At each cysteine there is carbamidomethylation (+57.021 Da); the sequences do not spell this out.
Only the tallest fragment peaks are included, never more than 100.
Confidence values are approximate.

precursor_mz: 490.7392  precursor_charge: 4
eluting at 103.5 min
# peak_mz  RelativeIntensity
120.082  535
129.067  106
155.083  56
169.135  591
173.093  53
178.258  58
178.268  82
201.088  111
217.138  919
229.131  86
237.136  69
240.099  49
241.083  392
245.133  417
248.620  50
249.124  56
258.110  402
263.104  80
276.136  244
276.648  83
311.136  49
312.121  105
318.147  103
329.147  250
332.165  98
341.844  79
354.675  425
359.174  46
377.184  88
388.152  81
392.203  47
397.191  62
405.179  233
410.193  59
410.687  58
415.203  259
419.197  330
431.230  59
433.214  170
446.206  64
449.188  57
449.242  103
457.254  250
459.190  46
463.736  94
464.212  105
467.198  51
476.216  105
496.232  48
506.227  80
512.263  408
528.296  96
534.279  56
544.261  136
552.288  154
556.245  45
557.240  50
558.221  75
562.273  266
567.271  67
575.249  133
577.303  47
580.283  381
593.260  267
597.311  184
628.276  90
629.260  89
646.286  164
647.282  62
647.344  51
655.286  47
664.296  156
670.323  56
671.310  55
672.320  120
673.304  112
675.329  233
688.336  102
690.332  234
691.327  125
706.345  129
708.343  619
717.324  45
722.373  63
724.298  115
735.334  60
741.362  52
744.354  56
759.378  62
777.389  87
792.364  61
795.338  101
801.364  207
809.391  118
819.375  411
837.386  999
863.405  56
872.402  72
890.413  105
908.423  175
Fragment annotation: 457.254 -> y5 | 229.131 -> y5++ | 528.296 -> y6 | 722.373 -> y8 | 463.736 -> y10++ | 512.263 -> y11++ | 341.844 -> y11+++ | 237.136 -> b2 | 675.329 -> b6 | 120.082 -> imm. F
Top candidate: VHYAGFFDPGFGHAPAGGR
P(correct): 90%
Also possible: nothing close
Molecular formula: C92H122N26O23
Theoretical neutral mass: 1958.9176 Da
Mass error: +5.1 ppm
Matched intensity: 12%
Cleavages seen: 7 of 18
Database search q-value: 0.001
Organism: Rhizobium etli
Neutral mass: 1958.928 Da

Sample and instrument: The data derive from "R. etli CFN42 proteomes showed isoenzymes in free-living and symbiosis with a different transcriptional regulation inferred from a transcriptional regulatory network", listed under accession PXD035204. Material from Rhizobium etli CFN 42 was analysed. Sample conditions: strain: CFN42; material: bacteroids from root nodules; setting: symbiosis with Phaseolus vulgaris; time: 18 days post-inoculation. The peptides come from proteins digested with trypsin. Mass spectrometer LTQ, fragmentation HCD.